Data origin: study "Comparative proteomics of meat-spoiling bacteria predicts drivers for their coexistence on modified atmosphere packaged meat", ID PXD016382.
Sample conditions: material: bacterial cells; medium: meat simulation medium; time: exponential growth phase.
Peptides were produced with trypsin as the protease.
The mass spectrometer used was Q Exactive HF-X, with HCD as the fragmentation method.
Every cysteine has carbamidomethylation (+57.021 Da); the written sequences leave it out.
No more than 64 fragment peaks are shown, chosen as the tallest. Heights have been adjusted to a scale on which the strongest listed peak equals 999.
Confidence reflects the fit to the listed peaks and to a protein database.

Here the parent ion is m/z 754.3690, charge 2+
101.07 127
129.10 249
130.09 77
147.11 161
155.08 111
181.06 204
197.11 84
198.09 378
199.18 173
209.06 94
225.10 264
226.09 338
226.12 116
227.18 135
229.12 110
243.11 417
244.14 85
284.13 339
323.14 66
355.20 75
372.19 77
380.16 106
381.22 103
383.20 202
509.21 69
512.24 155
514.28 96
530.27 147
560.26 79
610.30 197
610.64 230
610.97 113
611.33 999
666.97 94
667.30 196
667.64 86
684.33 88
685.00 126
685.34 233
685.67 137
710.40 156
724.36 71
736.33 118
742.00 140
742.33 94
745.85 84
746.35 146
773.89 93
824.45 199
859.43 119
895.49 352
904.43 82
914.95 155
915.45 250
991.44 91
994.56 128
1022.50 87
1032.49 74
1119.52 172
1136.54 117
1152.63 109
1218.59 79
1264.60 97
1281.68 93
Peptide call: DKQNYLTDYGYK
Conf.: 90%
Modified residues: none
Calculated mass: 1506.6991 Da
Bonds covered: 7 of 11
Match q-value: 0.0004
Species: Carnobacterium divergens
Precursor neutral mass: 1506.723 Da
Annotation: 101.07 immonium Q; 129.10 y1-18; 130.09 y1-17; 147.11 y1; 226.12 b2-18; 372.19 b3; 530.27 y4; 560.26 y9-17^2+; 745.85 prec-17^2+; 746.35 y6; 859.43 y7; 1022.50 y8; 1119.52 y9-17; 1136.54 y9; 1264.60 y10
Apparently also in the isolation window: ILEGTVANVPPQGGR [z=2] - 227.18 b2; 514.28 y5; 611.33 y6; 824.45 y8; 895.49 y9; 994.56 y10; 1152.63 y12; 1281.68 y13